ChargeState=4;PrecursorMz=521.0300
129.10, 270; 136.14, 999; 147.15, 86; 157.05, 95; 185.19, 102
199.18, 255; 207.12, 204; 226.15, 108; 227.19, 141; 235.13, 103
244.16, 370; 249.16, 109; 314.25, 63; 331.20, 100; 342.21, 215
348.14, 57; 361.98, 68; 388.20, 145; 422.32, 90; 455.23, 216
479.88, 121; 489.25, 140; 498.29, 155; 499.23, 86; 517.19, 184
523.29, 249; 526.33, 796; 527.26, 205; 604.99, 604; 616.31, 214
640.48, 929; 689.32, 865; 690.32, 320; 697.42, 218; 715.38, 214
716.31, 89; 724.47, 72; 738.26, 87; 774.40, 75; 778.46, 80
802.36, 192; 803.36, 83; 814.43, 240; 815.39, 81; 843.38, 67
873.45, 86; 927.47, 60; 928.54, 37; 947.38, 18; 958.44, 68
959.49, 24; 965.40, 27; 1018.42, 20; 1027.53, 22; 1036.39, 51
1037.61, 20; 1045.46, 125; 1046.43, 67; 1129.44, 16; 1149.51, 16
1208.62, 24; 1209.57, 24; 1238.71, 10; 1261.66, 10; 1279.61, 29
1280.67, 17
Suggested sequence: RNALAYLAYSDKVVEGSPK
Estimated confidence: near certain
PTMs: none
Molecular formula: C93H149N25O29
Theoretical neutral mass: 2080.0953 Da
Mass error: -2.1 ppm
Intensity explained: 81%
Bond coverage: 16 of 18
Residues the ladder does not order: R1-A3
Labelled peaks: {"y1": 147.15, "y2": 244.16, "y3": 331.20, "y4": 388.20, "y5": 517.19, "y6": 616.31, "y7": 715.38, "y8": 843.38, "y8++": 422.32, "y9": 958.44, "y9++": 479.88, "y10": 1045.46, "y10++": 523.29, "y11": 1208.62, "y11++": 604.99, "y12": 1279.61, "y12++": 640.48, "y14++": 778.46, "b3": 342.21, "b4": 455.23, "b5": 526.33, "b6": 689.32, "b7": 802.36, "b8": 873.45, "b9": 1036.39, "b11": 1238.71, "b13+++": 489.25, "y2-H2O": 226.15, "y2-NH3": 227.19, "y10-H2O": 1027.53, "b13-H2O++": 724.47, "a5": 498.29, "a1 or y1-H2O": 129.10, "imm Y": 136.14, "b5 M+1": 527.26, "b6 M+1": 690.32, "y7 M+1": 716.31, "b7 M+1": 803.36, "y9 M+1": 959.49, "y10 M+1": 1046.43, "y12 M+1": 1280.67}

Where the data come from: Peptides were produced with trypsin as the protease. Mass spectrometer: Orbitrap Fusion. Fragmentation method: HCD. Expect fragment mass errors of up to 0.5 m/z.